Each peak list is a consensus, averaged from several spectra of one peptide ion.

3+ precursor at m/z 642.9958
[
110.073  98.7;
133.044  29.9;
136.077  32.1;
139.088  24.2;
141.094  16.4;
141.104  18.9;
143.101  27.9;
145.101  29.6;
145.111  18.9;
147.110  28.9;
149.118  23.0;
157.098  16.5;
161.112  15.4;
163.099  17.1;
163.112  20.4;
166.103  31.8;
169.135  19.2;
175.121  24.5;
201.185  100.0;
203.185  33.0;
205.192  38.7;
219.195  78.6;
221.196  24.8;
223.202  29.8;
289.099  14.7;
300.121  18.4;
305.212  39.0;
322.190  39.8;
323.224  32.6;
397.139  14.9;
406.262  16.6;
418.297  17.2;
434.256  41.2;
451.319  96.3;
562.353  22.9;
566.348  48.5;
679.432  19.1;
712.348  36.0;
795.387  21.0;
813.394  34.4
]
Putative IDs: {"(+304.21)-EYDTFC(+57.02)GAIDK(+304.21)": "high, 99%"}
Mods: an iTRAQ 8-plex tag on the N-terminus, carbamidomethylation on C6 and an iTRAQ 8-plex tag on K11
Formula: C71[13C]14H131N19[15N]2O27S
Calculated mass: 1925.9654 Da
Explained intensity: 33%
Order not shown by the fragments: Y2-D3, F5-A8
Matched peaks:
imm(C(cam)): 133.044
imm(Y): 136.077
int. C(+57.02)GA: 289.099
cleaved tag: 305.212
a1: 406.262
b1: 434.256
y1: 451.319
y2: 566.348
y3: 679.432
b3: 712.348
b4-18: 795.387
b4: 813.394

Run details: This sample is of Escherichia coli origin. Fragmentation was carried out by HCD.